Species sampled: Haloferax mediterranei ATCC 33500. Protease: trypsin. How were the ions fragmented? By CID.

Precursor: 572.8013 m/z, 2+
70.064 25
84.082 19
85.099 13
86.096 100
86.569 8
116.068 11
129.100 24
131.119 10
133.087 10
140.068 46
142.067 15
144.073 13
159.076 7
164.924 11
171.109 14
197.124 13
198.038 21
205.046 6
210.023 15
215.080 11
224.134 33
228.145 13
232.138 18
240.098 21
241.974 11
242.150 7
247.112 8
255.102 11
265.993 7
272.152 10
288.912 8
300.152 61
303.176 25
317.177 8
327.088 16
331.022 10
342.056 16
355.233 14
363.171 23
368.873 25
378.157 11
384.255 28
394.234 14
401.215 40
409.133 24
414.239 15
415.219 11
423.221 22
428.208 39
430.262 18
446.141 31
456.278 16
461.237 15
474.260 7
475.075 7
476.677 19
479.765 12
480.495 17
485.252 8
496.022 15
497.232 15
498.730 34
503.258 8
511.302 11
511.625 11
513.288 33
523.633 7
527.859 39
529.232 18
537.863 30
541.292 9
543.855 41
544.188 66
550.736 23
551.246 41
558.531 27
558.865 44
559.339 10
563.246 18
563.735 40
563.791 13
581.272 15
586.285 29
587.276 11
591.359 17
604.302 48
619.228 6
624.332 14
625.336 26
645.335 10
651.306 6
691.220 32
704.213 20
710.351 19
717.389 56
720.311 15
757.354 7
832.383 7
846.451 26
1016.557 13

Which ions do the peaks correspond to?
86.096 Imm-L/I | 159.076 a2+ | 300.152 b3+ | 303.176 y2+ | 355.233 internal IQI | 423.221 y7++ | 428.208 b4+ | 456.278 internal IQIT | 479.765 y8++ | 485.252 y4-H2O+ | 503.258 y4+ | 541.292 b5+ | 563.791 precursor-H2O++ | 586.285 y5-H2O+ | 587.276 y5-NH3+ | 604.302 y5+ | 624.332 b6-H2O+ | 717.389 y6+

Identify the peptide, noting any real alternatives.
GEIQITAEQR, near certain

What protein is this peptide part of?
RNA-associated protein (HFX_1422, I3R4H2), residues 84 to 93.

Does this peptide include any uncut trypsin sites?
Zero missed sites.

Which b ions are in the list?
b3, b4 and b5.

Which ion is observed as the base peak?
The peak at m/z 86.096 belongs to Imm-L/I, i.e. the immonium ion of leucine or isoleucine.